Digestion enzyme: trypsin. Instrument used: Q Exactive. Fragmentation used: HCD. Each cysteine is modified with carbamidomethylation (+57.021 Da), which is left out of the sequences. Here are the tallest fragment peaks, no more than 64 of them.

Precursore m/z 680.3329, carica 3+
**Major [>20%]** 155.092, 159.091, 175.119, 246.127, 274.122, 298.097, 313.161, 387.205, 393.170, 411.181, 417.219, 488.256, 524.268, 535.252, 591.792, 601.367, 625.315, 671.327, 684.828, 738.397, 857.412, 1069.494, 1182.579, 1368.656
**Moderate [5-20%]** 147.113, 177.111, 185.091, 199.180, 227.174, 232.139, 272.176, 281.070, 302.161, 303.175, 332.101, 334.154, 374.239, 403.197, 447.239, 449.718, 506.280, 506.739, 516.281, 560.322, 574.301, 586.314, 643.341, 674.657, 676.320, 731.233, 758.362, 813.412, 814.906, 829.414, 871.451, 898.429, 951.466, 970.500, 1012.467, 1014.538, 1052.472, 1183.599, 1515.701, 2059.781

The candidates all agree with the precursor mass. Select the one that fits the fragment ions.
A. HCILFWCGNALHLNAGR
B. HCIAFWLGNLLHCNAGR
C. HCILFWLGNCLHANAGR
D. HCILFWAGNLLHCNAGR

Answer: C, HCILFWLGNCLHANAGR. Matching b and y ions: 18 for A, 9 for B, 29 for C and 18 for D.

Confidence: secure, 99%
Explained peaks: 159.091: immonium W; 175.119: y1; 199.180: IL-CO internal; 227.174: IL internal; 232.139: y2; 246.127: CI-CO internal; 274.122: CI internal; 298.097: b2; 303.175: y3; 313.161: y6(2+); 332.101: GNC internal; 334.154: FW internal; 387.205: CIL internal; 393.170: b3-H2O; 411.181: b3; 417.219: y4; 447.239: LFW internal; 449.718: y8(2+); 488.256: y5; 506.739: y9(2+); 524.268: b4; 535.252: y10(2+); 560.322: ILFW internal; 591.792: y11(2+); 625.315: y6; 643.341: a5; 671.327: b5; 674.657: precursor-NH3(3+); 676.320: y12-NH3(2+); 684.828: y12(2+); 738.397: y7; 758.362: y13(2+); 814.906: y14(2+); 829.414: a6; 857.412: b6; 871.451: y15(2+); 898.429: y8; 951.466: y16(2+); 970.500: b7; 1012.467: y9; 1052.472: y10-NH3; 1069.494: y10; 1182.579: y11; 1368.656: y12; 1515.701: y13